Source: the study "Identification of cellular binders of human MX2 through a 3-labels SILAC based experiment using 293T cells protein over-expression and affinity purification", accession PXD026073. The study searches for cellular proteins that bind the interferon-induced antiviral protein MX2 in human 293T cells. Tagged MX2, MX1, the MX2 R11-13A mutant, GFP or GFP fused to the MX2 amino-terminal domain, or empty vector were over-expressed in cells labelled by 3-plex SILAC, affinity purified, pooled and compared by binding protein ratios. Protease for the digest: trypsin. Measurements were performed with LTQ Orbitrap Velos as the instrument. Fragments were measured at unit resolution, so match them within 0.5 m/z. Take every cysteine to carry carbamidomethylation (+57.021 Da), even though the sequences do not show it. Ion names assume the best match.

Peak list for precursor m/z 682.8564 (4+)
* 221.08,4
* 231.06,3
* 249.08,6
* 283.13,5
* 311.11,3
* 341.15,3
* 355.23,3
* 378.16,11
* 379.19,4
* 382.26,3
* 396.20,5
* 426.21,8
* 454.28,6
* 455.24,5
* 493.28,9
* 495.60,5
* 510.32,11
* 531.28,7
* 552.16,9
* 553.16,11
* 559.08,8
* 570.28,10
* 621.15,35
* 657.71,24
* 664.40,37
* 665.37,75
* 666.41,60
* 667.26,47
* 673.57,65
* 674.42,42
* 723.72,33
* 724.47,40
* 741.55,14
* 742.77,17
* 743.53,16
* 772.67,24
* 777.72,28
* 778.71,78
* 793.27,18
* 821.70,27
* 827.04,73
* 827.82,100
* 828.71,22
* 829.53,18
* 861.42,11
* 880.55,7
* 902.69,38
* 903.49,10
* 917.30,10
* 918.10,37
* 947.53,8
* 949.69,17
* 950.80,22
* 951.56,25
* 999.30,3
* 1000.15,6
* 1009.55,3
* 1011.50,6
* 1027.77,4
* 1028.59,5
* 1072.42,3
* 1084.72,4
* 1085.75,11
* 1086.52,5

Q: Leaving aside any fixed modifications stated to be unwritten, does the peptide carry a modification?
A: Yes, the peptide has a heavy SILAC label on K25.

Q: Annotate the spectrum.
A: 723.72 -> y7 | 553.16 -> y16+++ | 902.69 -> y17++ +F | 1085.75 -> y21++ | 724.47 -> y21+++ | 778.71 -> y22+++ +Y | 827.82 -> y23+++ +F | 861.42 -> y24+++ +T | 396.20 -> b3 +FTF

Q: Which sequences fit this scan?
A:
1. FTFYDGPPFATGLPHYGHILAGTIK[+8.0142] [99%]